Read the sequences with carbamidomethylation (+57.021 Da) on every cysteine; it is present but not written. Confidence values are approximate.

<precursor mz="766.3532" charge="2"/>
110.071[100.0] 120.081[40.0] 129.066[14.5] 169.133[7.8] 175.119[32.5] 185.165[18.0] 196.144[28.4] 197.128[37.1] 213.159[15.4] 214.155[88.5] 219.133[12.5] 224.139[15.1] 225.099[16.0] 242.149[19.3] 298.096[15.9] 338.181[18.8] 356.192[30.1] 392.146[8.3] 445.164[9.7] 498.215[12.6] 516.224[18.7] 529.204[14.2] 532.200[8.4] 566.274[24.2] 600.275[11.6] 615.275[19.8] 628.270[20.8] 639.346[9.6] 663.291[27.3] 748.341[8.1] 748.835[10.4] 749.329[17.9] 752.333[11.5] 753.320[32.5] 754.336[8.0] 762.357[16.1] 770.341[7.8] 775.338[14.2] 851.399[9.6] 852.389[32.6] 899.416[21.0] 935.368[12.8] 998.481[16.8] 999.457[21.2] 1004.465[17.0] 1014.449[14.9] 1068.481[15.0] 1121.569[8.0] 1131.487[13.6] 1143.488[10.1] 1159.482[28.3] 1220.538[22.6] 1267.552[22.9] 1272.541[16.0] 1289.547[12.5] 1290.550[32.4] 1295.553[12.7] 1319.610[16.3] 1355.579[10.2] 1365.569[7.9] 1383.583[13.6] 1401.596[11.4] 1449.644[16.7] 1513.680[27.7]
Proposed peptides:
#1 QIFEDHVFCHSL | 0.99
Elemental formula: C69H98N18O20S | Monoisotopic mass: 1530.6925 Da | Matched intensity: 59% | Order taken from the database: Q1-I2, S11-L12
Peaks accounted for: 110.071 imm. H | 120.081 imm. F | 214.155 a2 | 219.133 y2 | 224.139 b2-H2O | 225.099 internal HS | 242.149 b2 | 298.096 internal CH | 338.181 y3-H2O | 356.192 y3 | 392.146 internal FED | 445.164 internal FCH | 498.215 y4-H2O | 516.224 y4 | 529.204 internal FEDH | 615.275 b5-H2O | 663.291 y5 | 752.333 b6-H2O | 753.320 b6-NH3 | 762.357 y6 | 770.341 b6 | 851.399 b7-H2O | 852.389 b7-NH3 | 899.416 y7 | 999.457 b8-NH3 | 1014.449 y8 | 1143.488 y9 | 1159.482 b9-NH3 | 1272.541 y10-H2O | 1290.550 y10 | 1295.553 b10-H2O | 1383.583 b11-NH3
Probably co-isolated: LVVSESYDTYISR [z=2] - 175.119 y1 | 213.159 b2 | 639.346 y5 | 1004.465 y8 | 1220.538 y10 | 1319.610 y11

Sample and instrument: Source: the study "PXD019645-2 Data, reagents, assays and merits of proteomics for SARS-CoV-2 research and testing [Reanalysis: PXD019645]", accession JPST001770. Digestion was done with trypsin. Instrument: Orbitrap Fusion Lumos.